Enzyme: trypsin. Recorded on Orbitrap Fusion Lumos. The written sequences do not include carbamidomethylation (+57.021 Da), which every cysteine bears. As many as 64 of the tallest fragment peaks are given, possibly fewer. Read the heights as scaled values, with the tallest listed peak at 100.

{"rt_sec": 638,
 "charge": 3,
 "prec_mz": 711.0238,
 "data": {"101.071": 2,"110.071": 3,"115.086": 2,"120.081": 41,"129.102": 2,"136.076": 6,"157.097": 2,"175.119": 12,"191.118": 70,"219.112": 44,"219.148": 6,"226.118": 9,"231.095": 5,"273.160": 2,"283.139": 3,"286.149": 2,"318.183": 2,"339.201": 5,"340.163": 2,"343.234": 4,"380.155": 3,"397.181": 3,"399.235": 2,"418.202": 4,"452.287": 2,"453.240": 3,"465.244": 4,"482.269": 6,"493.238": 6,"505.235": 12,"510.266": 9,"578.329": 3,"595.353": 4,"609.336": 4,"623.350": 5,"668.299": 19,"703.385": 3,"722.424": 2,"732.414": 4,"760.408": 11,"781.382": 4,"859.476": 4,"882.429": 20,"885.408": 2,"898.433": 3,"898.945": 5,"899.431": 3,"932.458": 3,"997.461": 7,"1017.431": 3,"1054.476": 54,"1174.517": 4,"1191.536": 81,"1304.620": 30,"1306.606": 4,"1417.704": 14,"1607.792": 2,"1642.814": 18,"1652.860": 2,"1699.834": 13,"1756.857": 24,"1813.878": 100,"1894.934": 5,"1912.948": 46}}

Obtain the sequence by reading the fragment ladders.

Precursor m/z 711.0238 at 3+ works out to 2130.050 Da neutral mass.

y ions, from the C-terminus, starting at water plus a proton (19.018):
y1 175.119: +156.101 = R
y? 418.202: +243.083 = a gap that could be D + Q, or E + N, or G + W
y? 505.235: +87.033 = S
y? 668.299: +163.064 = Y
y? 781.382: +113.083 = L/I
y? 882.429: +101.047 = T
y? 997.461: +115.032 = D
y? 1054.476: +57.015 = G
y? 1191.536: +137.060 = H
y? 1304.620: +113.084 = L/I
y? 1417.704: +113.084 = L/I
y? 1642.814: +225.110 = a gap that could be P + Q
y? 1699.834: +57.020 = G
y? 1756.857: +57.023 = G
y? 1813.878: +57.021 = G
y? 1912.948: +99.070 = V
Step from the last y ion to MH+: 218.11 = a gap that could be A + F

Starting from a proton (1.007), the b series reads from the N-terminus:
b2 219.112: +218.105 = a gap that could be A + F
b3 318.183: +99.071 = V

Putting the steps together: [gap 218.105]VGGG[gap 225.110]LLHGDTLYS[gap 243.083]R. This is not a full sequence. Any L could be I.

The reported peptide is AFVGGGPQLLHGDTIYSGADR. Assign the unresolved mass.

218.105 = AF (calculated 218.106)
225.110 = PQ (calculated 225.111)
243.083 = GAD (calculated 243.086)
Calculated mass 2130.049 Da; observed 2130.050 Da.

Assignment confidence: firm
Fragment matches: y1 +R (175.119); y4 +GAD (418.202); y5 +S (505.235); y6 +Y (668.299); y7 +I (781.382); y8 +T (882.429); y9 +D (997.461); y10 +G (1054.476); y11 +H (1191.536); y12 +L (1304.620); y13 +L (1417.704); y15 +PQ (1642.814); y16 +G (1699.834); y17 +G (1756.857); y18 +G (1813.878); y19 +V (1912.948); b2 +AF (219.112); b3 +V (318.183); y11-NH3 (1174.517); y18-H2O 2+ (898.433); y19-H2O (1894.934); a2 (191.118); VG-CO internal (129.102); VG internal (157.097); PQ internal (226.118); GPQ internal (283.139); PQL internal (339.201); GGPQ internal (340.163); PQLL internal (452.287); imm Q (101.071); imm H (110.071); imm F (120.081); imm Y (136.076)